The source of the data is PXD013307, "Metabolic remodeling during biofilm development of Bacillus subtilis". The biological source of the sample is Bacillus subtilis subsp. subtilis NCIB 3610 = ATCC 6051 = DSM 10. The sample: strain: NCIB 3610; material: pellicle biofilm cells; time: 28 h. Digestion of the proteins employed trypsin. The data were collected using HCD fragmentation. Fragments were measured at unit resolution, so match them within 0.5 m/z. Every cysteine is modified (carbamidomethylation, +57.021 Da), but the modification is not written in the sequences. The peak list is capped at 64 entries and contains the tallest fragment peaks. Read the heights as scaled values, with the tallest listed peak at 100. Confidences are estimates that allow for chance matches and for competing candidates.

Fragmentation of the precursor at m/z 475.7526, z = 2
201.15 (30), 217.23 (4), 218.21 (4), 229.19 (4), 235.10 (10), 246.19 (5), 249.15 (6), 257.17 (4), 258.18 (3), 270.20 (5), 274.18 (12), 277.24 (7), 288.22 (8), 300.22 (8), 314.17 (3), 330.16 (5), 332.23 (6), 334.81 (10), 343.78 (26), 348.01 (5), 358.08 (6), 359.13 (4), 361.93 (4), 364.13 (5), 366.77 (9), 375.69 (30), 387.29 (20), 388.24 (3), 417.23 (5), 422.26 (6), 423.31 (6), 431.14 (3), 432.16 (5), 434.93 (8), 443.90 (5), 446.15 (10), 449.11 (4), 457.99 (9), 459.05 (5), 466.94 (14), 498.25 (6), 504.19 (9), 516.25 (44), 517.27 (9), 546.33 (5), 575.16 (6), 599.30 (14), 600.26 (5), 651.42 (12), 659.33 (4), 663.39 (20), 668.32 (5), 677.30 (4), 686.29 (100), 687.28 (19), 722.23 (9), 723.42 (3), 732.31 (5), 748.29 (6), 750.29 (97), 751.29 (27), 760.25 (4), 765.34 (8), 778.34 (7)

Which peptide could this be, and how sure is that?
SLSM[+15.9949]ELVR (prob. 0.99)

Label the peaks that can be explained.
201.15 -> b2+ | 257.17 -> y2-NH3+ | 270.20 -> b3-H2O+ | 274.18 -> y2+ | 288.22 -> b3+ | 375.69 -> y6++ | 387.29 -> y3+ | 388.24 -> y3+ isotope | 417.23 -> b4-H2O+ | 466.94 -> p-H2O++ | 498.25 -> y4-H2O+ | 516.25 -> y4+ | 517.27 -> y4+ isotope | 659.33 -> b6-H2O+ | 663.39 -> y5+ | 677.30 -> b6+ | 732.31 -> y6-H2O+ | 750.29 -> y6+ | 751.29 -> y6+ isotope

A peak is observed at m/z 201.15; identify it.
The peak at m/z 201.15 is assigned to b2+, which represents the first 2 residues (SL), charge 1+.

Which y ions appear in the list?
y2, y3, y4, y5 and y6.

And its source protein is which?
Fructose-1,6-bisphosphatase class 2 (glpX, Q03224), residues 4 to 11.

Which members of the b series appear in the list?
b2, b3 and b6.